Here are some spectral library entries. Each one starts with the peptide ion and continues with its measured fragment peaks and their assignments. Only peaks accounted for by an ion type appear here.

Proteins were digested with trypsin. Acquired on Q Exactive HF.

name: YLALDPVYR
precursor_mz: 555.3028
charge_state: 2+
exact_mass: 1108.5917
moz: [157.133, 175.118, 185.127, 197.127, 249.158, 277.153, 348.189, 534.301, 649.328, 762.411, 833.447, 946.529]
intensity: [8, 21, 5, 2, 73, 30, 9, 100, 12, 13, 53, 3]
annotation: ["int LA-CO", "y1", "int LA", "int PV", "a2", "b2", "b3", "y4", "y5", "y6", "y7", "y8"]
Estimated confidence: almost certain